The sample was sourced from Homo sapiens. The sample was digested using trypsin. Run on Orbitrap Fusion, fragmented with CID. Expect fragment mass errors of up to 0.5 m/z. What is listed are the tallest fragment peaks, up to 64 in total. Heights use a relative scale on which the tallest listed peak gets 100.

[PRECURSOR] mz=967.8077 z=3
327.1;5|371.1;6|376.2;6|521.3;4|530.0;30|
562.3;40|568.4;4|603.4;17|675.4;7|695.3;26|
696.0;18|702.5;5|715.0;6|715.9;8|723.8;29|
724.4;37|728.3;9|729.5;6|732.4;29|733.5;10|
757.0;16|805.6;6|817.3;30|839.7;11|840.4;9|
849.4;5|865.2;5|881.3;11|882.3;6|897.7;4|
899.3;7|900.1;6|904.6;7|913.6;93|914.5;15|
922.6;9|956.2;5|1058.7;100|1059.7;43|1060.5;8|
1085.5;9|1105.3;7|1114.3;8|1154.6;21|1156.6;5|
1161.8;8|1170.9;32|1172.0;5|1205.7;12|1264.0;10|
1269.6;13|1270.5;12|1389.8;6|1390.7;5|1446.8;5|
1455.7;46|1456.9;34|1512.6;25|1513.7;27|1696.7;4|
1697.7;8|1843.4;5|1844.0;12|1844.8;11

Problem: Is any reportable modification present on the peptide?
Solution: Yes. To be listed: a TMT 6/10/11-plex tag on the N-terminus, carbamidomethylation on C3 and a TMT 6/10/11-plex tag on K20.

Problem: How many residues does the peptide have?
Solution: It has 20 residues.

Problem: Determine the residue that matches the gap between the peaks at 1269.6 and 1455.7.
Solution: The step is 186.1; tryptophan (W) has residue mass 186.1 and matches it.

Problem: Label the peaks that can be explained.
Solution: y1 376.2, y7²⁺ 530.0, y2 562.3, y8²⁺ 603.4, y3 675.4, y10²⁺ 695.3, y11-H2O²⁺ 715.0, y11²⁺ 723.8, b9²⁺ 728.3, y4 732.4, y4 M+1 733.5, b10²⁺ 757.0, b11²⁺ 805.6, y12²⁺ 817.3, b5 881.3, b5 M+1 882.3, b13-H2O²⁺ 913.6, b13²⁺ 922.6, y7 1058.7, y7 M+1 1059.7, b16²⁺ 1085.5, b17²⁺ 1114.3, b7 1154.6, b18-H2O²⁺ 1161.8, b18²⁺ 1170.9, y8 1205.7, b19²⁺ or y19-NH3²⁺ 1264.0, b8 1269.6, b8 M+1 1270.5, y10 1389.8, y10 M+1 1390.7, y11 1446.8, b9 1455.7, b10 1512.6, b10 M+1 1513.7, b12 1696.7

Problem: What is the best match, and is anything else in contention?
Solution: [TMT6plex]-EQC[Carbamidomethyl]SFSWDWGPSFPTQGIWK[TMT6plex]
Assignment confidence: 99%

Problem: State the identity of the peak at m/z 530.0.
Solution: m/z 530.0 represents y7²⁺, namely the last 7 residues (PTQGIWK), charge 2+.